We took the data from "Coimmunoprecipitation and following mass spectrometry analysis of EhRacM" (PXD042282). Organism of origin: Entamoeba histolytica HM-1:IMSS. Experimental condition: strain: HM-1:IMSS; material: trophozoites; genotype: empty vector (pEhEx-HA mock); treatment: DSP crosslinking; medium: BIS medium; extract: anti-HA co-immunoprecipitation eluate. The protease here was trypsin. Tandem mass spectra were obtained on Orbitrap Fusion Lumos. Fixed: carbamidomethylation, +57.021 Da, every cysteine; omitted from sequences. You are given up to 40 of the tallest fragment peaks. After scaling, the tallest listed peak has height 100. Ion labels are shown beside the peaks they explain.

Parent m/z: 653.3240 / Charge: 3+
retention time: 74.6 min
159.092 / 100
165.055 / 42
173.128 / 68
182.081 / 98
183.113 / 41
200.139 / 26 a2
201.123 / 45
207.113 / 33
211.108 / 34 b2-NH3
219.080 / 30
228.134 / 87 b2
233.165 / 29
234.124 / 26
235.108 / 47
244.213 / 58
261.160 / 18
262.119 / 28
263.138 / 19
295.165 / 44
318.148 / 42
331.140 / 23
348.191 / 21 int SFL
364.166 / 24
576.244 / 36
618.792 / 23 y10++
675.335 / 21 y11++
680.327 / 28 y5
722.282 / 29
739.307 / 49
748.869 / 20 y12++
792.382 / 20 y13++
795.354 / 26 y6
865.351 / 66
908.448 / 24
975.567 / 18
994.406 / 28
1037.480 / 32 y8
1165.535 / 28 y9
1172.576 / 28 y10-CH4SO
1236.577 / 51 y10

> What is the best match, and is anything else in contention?
- INFSFLAQELDM[+15.9949]KEEK (confidence 99%)

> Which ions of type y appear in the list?
y5, y6, y8, y9, y10, y11, y12 and y13.